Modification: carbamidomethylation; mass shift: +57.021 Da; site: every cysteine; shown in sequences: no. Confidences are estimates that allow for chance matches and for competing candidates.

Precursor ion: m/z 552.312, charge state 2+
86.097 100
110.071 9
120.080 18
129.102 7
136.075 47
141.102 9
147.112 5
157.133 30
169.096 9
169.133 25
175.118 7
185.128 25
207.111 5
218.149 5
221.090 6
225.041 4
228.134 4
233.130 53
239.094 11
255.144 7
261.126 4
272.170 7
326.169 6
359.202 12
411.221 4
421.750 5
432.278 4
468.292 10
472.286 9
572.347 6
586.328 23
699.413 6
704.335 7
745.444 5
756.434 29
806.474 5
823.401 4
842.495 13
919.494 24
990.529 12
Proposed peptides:
  IAYGINLSPR (0.99)
Formula: C50H82N14O14; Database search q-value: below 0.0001; Order not shown by the fragments: none
Annotation:
y(1) 175.118
y(2) 272.170
y(3) 359.202
y(4) 472.286
y(5) 586.328
y(6) 699.413
y(7) 756.434
y(8) 919.494
y(9) 990.529
b(2) 185.128
y(2)-NH3 255.144
a(2) 157.133
int(YG) 221.090
int(IN) 228.134
immonium L/I 86.097
immonium Y 136.075

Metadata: Species sampled: Nitrospira moscoviensis. Sample details: run type: fraction series; strain: M-1; genome: NZ_CP011801.1; material: cells; medium: NOB mineral salts medium with nitrite; setting: membrane bioreactor, steady state; extract: soluble protein fraction, high pH reversed-phase fractionated; fraction: high pH fraction 6. The peptides come from proteins digested with trypsin. MS instrument: Q Exactive.